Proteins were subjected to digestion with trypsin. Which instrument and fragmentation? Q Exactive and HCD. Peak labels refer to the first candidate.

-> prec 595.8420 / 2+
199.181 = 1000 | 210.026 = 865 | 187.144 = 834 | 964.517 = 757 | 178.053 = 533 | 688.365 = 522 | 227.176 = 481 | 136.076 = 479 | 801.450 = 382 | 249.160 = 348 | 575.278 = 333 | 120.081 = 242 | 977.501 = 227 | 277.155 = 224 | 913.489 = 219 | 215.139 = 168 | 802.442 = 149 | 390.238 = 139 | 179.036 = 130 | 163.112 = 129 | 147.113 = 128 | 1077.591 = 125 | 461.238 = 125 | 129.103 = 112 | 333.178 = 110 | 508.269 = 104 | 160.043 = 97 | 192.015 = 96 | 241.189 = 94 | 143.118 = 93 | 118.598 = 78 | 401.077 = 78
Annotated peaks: 147.113: y1 +K, 333.178: y3 +GE, 461.238: y4 +Q, 575.278: y5 +N, 688.365: y6 +L, 801.450: y7 +L, 964.517: y8 +Y, 1077.591: y9 +L, 227.176: b2 +IL, 390.238: b3 +Y, 129.103: y1-18, 199.181: a2, 249.160: internal-LY-28, 277.155: internal-LY, 136.076: immonium Y
Sequences that fit: {"ILYLLNQGEK": "confident, 99%"}
Modifications: none
Calculated mass: 1189.6707 Da
Explained intensity: 56%
Bond coverage: 8 of 9